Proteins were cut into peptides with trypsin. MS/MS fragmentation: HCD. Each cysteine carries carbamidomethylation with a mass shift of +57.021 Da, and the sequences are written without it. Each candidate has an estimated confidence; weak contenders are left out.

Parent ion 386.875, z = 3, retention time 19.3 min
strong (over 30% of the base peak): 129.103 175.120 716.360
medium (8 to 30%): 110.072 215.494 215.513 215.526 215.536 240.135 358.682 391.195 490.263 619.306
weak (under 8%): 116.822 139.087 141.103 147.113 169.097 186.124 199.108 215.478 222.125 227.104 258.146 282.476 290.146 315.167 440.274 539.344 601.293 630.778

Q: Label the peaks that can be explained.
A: y6 716.36, y1 175.12, y3 391.20, y4 490.26, KE-H2O internal 240.14, y5 619.31, y6^2 358.68, y5-H2O 601.29, PE internal 227.10, y2 290.15, PE-CO internal 199.11, b2-NH3 169.10, b2 186.12, KE internal 258.15, b3 315.17

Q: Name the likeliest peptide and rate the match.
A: GKEKPEVTDR
Confidence: 0.99

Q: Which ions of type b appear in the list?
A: b2 and b3.

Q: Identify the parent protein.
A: SR-related and CTD-associated factor 4 (SCAF4, O95104, Homo sapiens), residues 1077 to 1086.